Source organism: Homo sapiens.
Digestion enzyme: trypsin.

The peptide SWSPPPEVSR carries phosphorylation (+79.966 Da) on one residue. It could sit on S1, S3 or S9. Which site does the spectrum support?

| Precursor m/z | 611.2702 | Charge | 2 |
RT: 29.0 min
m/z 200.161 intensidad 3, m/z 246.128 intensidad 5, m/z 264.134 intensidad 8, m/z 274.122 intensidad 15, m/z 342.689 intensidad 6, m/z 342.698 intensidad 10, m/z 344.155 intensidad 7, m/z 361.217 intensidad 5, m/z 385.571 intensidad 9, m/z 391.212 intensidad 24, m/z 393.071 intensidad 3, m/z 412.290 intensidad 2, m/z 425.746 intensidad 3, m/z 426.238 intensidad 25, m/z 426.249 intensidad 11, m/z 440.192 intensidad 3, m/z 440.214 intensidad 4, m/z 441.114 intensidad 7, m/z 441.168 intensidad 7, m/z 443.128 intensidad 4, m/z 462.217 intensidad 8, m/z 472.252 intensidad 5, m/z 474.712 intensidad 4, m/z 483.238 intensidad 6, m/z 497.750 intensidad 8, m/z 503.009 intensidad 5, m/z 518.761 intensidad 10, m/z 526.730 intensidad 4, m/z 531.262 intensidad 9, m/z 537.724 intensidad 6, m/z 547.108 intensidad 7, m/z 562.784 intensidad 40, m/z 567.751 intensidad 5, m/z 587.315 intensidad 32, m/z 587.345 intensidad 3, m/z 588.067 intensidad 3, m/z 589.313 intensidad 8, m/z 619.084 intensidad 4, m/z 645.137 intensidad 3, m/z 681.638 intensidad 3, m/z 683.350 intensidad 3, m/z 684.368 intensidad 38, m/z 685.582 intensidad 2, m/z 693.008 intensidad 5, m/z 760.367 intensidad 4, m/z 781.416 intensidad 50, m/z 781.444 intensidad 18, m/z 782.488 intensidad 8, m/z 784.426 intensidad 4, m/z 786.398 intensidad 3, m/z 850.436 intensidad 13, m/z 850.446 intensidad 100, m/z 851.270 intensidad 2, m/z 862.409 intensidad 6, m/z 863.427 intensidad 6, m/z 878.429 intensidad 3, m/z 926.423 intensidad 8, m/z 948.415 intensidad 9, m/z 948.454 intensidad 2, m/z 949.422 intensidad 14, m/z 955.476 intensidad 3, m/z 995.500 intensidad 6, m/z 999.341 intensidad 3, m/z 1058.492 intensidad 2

Modification site S3, peptide SWS(+79.97)PPPEVSR. On the basis of b2 at 274.122, y9^2 at 567.751 and y8 at 948.415, the site that fits is S3, not S1. Judged by y5 at 587.315, y6 at 684.368 and y7 at 781.416, the fit is to S3 and not to S9.

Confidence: near certain, 99%
Interpreted peaks:
m/z 246.128: a2
m/z 274.122: b2
m/z 342.689: y6^2
m/z 361.217: y3
m/z 391.212: y7^2
m/z 440.192: b4-98
m/z 441.114: b3
m/z 472.252: y4-18
m/z 474.712: y8^2
m/z 518.761: y9-98^2
m/z 567.751: y9^2
m/z 587.315: y5
m/z 684.368: y6
m/z 781.416: y7
m/z 850.446: y8-98
m/z 862.409: b8-98
m/z 948.415: y8